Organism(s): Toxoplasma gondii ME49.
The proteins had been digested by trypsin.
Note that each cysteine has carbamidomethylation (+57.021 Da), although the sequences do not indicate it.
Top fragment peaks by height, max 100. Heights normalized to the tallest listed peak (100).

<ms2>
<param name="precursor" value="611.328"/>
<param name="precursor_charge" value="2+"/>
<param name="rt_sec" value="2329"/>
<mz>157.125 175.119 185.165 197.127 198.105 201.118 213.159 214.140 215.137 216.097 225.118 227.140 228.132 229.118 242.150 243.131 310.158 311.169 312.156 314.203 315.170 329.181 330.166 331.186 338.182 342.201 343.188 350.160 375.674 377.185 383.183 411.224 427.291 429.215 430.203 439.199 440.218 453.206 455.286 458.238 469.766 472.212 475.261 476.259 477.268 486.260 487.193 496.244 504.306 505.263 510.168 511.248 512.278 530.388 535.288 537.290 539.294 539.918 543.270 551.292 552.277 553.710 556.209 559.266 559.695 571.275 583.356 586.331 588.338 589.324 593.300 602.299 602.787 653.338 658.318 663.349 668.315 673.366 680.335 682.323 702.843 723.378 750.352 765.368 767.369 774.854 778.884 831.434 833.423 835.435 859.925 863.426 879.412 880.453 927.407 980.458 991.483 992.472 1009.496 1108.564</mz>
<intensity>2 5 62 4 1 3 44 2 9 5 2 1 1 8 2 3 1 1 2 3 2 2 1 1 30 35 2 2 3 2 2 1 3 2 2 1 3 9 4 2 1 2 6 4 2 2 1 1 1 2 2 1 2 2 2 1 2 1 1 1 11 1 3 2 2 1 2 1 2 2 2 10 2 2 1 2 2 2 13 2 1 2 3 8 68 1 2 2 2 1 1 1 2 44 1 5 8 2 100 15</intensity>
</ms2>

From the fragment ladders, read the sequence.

The precursor sits at m/z 611.328 with charge 2+, so the neutral mass is 1220.641 Da.

y ions, from the C-terminus, starting at water plus a proton (19.018):
y1 175.119: +156.101 = R
y2 338.182: +163.063 = Y
y3 453.206: +115.024 = D
y4 552.277: +99.071 = V
y5 680.335: +128.058 = Q
y6 767.369: +87.034 = S
y7 880.453: +113.084 = L/I
y8 1009.496: +129.043 = E
y9 1108.564: +99.068 = V
Difference between MH+ and the last y ion: 113.08 = L/I

Reading the b ions from the N-terminus, with a proton (1.007) as the start:
b2 213.159: +212.152 = a gap, perhaps L/I + V
b3 342.201: +129.042 = E
b4 455.286: +113.085 = L/I

IVEISQVDYR is the matched peptide, and its calculated mass is 1220.640 Da. The ladders do not distinguish L from I.

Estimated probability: 0.99
Fragment ions: 175.119 y1; 185.165 a2; 213.159 b2; 215.137 internal-EI-CO; 216.097 internal-SQ; 228.132 internal-QV; 229.118 internal-VE; 243.131 internal-EI; 311.169 internal-ISQ-H2O; 312.156 internal-EIS-H2O; 329.181 internal-ISQ; 330.166 internal-EIS; 338.182 y2; 342.201 b3; 375.674 y6-NH3(2+); 427.291 a4; 453.206 y3; 455.286 b4; 496.244 y8-H2O(2+); 552.277 y4; 680.335 y5; 767.369 y6; 863.426 y7-NH3; 880.453 y7; 991.483 y8-H2O; 992.472 y8-NH3; 1009.496 y8; 1108.564 y9